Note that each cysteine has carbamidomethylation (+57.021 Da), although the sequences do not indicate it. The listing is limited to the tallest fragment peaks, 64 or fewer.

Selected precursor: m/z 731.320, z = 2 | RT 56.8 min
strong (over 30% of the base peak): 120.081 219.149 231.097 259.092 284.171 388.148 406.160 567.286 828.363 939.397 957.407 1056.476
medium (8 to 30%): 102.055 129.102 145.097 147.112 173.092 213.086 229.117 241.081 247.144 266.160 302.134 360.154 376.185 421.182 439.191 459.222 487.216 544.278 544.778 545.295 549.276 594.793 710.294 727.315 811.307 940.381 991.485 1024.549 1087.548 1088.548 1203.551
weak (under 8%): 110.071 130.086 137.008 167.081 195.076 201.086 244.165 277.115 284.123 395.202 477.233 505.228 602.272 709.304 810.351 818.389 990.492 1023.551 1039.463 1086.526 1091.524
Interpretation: EEFVETCPGEHK
Reliability: 0.99
Could also be: n/a
Mods: only the fixed ones; Elemental formula: C62H92N16O23S; Monoisotopic mass: 1460.6242 Da; Intensity explained: 79%; Precursor neutral mass: 1460.625 Da
Fragment matches:
- 120.081: immonium F
- 567.286: y5
- 957.407: y8
- 259.092: b2
- 828.363: y7
- 219.149: int FV-CO
- 406.160: b3
- 231.097: a2
- 1056.476: y9
- 388.148: b3-H2O
- 939.397: y8-H2O
- 284.171: y2
- 727.315: y6
- 241.081: b2-H2O
- 1203.551: y10
- 247.144: int FV
- 549.276: y5-H2O
- 487.216: b4-H2O
- 266.160: y2-H2O
- 940.381: y8-NH3
- 129.102: y1-H2O
- 229.117: int VE
- 102.055: a1
- 376.185: int EFV
- 421.182: int PGEH
- 147.112: y1
- 710.294: y6-NH3
- 110.071: immonium H
- 709.304: y6-H2O
- 505.228: b4
- 477.233: a4
- 284.123: int PGE
- 810.351: y7-H2O
- 277.115: int EF
- 602.272: y10 2+
- 395.202: y3-H2O
- 130.086: y1-NH3

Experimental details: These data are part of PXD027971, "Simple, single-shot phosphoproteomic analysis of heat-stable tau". Species in the dataset: Macaca mulatta and Rattus norvegicus. Experimental condition: material: dorsolateral prefrontal cortex; time: 19.5 years of age; age group: aged, low tau phosphorylation; extract: heat-stable fraction, total lysate (unenriched). The digesting enzyme was trypsin. The spectra were recorded on Q Exactive.